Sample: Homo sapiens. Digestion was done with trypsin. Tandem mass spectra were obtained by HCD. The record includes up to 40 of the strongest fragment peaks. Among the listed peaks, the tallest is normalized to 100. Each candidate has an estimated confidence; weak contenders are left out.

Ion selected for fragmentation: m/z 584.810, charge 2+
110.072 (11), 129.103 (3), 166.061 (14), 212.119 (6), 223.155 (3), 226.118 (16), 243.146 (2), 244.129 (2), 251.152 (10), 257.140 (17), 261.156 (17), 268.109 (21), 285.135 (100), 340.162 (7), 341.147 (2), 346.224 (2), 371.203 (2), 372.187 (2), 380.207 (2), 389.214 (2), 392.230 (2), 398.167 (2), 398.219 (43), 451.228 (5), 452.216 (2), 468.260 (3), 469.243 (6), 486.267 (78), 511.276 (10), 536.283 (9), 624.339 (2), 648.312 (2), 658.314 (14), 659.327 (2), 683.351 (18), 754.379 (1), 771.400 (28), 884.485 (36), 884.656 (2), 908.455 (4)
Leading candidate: FHLLGDPQNK, firm, 99%
Formula: C53H81N15O15
Intensity explained: 86%
Bond coverage: 7 of 9
Source protein: Sialic acid-binding Ig-like lectin 12 (SIGLEC12, Q96PQ1)
Position in protein: 93-102
Neutral mass: 1167.605 Da
Residues the ladder does not order: G5-D6, N9-K10
Explained peaks: {"110.072": "imm(H)", "129.103": "y1-H2O", "223.155": "internal-HL-CO", "226.118": "internal-PQ", "243.146": "y2-H2O", "244.129": "y2-NH3", "251.152": "internal-HL", "257.140": "a2", "261.156": "y2", "285.135": "b2", "340.162": "internal-PQN", "341.147": "internal-DPQ", "371.203": "y3-H2O", "372.187": "y3-NH3", "380.207": "b3-H2O", "389.214": "y3", "398.167": "internal-GDPQ", "398.219": "b3", "468.260": "y4-H2O", "469.243": "y4-NH3", "486.267": "y4", "511.276": "y9++", "658.314": "y6", "683.351": "b6", "754.379": "y7-NH3", "771.400": "y7", "884.485": "y8", "908.455": "b8"}